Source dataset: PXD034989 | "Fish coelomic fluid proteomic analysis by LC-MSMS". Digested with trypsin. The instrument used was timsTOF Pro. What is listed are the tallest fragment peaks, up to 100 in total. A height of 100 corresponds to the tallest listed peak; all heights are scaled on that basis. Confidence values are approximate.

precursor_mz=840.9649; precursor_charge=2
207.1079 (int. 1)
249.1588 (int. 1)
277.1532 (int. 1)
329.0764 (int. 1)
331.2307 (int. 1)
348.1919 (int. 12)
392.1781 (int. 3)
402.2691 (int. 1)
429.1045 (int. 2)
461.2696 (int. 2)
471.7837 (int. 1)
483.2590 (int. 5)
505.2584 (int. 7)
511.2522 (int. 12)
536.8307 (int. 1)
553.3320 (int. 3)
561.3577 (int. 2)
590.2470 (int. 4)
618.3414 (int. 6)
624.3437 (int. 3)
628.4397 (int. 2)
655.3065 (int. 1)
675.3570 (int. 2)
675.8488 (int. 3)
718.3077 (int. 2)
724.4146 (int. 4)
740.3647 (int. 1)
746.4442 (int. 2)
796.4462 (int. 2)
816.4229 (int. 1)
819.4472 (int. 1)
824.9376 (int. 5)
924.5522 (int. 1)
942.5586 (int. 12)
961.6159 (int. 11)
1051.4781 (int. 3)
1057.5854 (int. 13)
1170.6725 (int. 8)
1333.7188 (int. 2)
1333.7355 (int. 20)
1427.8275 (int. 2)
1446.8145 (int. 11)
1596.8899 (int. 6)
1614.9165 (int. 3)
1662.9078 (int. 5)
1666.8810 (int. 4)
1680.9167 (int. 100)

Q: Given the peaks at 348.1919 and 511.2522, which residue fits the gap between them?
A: The difference is 163.0603, which corresponds to tyrosine (Y), residue mass 163.0633.

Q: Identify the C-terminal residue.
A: It is lysine (K).

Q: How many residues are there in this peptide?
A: It has 14 residues.

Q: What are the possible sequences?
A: SFIYIDPVKIEQTK 99%

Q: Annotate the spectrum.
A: 348.19 = b3; 392.18 = int. YID; 471.78 = y8^2; 483.26 = a4; 505.26 = y4; 511.25 = b4; 618.34 = y5; 624.34 = b5; 746.44 = y6; 924.55 = y8-18; 942.56 = y8; 1057.59 = y9; 1170.67 = y10; 1333.74 = y11; 1446.81 = y12; 1680.92 = precursor

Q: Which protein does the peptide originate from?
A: Alpha-2-macroglobulin-like (LOC110507159, A0A8C7UWG2, Oncorhynchus mykiss), residues 1065 to 1078 (shared; other genes: 1).

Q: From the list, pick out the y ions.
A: y4, y5, y6, y8, y9, y10, y11 and y12.

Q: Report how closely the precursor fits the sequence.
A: A theoretical m/z of 840.9640 puts the error at +1.1 ppm.

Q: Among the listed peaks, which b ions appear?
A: b3, b4 and b5.